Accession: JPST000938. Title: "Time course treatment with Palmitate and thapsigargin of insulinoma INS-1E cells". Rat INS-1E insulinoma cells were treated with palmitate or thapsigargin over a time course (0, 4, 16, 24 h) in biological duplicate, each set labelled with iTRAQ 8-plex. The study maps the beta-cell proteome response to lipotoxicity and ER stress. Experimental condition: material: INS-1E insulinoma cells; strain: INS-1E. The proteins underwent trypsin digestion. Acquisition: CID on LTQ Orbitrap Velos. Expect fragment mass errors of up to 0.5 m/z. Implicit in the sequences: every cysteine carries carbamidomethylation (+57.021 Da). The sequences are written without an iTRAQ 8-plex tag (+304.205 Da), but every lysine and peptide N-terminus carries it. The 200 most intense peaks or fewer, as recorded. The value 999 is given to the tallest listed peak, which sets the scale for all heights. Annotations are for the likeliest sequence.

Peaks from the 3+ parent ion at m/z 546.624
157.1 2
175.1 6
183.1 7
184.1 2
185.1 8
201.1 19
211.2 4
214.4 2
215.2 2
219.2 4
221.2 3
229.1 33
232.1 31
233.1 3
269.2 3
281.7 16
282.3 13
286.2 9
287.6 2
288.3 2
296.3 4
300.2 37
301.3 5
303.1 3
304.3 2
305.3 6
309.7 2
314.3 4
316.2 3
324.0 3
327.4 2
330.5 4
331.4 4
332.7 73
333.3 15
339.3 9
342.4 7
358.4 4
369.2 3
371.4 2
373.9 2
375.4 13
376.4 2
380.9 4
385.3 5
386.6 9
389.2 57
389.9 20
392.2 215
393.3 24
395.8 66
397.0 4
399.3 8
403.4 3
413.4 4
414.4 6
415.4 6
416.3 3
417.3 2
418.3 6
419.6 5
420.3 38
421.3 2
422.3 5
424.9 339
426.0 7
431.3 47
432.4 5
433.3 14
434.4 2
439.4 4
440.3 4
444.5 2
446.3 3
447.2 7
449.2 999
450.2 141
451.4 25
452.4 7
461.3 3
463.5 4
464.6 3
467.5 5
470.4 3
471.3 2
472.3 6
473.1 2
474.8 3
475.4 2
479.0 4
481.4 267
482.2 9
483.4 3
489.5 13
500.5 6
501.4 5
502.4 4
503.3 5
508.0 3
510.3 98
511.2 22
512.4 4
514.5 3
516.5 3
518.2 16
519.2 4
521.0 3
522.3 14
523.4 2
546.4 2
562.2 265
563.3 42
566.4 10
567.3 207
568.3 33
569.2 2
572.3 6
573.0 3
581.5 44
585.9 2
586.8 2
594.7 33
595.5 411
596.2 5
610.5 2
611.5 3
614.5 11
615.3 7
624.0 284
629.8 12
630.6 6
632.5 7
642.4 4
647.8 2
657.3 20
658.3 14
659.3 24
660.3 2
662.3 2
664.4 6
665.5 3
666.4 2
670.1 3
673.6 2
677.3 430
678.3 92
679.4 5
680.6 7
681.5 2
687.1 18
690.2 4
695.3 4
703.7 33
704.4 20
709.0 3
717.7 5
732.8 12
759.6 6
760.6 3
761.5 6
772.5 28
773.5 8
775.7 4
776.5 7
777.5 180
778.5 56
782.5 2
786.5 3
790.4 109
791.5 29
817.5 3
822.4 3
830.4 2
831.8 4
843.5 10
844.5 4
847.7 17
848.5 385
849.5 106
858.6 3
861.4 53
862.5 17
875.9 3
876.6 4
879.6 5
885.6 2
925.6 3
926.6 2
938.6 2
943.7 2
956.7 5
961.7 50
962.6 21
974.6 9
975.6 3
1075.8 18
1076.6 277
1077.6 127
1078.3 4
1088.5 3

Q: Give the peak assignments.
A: y4 449.2, y6 677.3, b8²⁺ 595.5, b5 848.5, b5²⁺ 424.9, b9²⁺ 624.0, b7 1076.6, b6²⁺ 481.4, y5 562.2, y3 392.2, b2 567.3, b4 777.5, y4 iso1 450.2, b7 iso1 1077.6, y7 790.4, b5 iso1 849.5, y6 iso1 678.3, y7²⁺ 395.8, b4 iso1 778.5, y8 861.4, b6 961.7, y5 iso1 563.3, b1 420.3, b2 iso1 568.3, y2 232.1, y7 iso1 791.5, y3 iso1 393.3, y6-H2O 659.3, b6 iso1 962.6, y8 iso1 862.5, y6-H2O iso1 660.3, b1 iso1 421.3

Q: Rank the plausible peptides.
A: DFPLALDIGCGR [99%]

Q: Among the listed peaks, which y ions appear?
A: y2, y3, y4, y5, y6, y7 and y8.

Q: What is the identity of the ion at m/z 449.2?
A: m/z 449.2 represents y4, namely the last 4 residues (GCGR), charge 1+.